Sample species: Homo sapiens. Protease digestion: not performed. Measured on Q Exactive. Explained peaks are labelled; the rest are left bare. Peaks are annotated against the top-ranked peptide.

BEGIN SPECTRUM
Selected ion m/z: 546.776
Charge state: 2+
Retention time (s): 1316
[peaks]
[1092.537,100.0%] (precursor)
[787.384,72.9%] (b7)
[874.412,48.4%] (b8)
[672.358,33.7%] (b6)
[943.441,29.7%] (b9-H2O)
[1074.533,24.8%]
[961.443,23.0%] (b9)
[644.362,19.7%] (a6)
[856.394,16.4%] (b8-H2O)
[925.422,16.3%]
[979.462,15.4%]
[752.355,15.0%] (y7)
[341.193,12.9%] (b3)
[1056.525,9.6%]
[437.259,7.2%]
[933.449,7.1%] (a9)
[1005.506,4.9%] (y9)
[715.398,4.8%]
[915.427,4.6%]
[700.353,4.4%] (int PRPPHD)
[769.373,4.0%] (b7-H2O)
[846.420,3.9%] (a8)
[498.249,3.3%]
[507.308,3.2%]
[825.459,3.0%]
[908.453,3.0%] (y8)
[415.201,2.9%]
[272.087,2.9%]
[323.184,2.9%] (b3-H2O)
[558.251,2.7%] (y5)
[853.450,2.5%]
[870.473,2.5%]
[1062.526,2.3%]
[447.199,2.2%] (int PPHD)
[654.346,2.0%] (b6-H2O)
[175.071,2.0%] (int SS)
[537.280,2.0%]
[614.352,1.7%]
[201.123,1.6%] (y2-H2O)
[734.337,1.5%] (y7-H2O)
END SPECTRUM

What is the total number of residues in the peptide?
Peptide length = 10 residues.

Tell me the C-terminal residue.
L/I, that is, leucine or isoleucine.

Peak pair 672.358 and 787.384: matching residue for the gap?
It works out to 115.026, which fits aspartate (D) (residue mass 115.027).

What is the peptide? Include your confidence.
SPRPPHDSSL (very high)

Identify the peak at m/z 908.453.
The ion observed at m/z 908.453 is y8. It represents the last 8 residues (RPPHDSSL), charge 1+.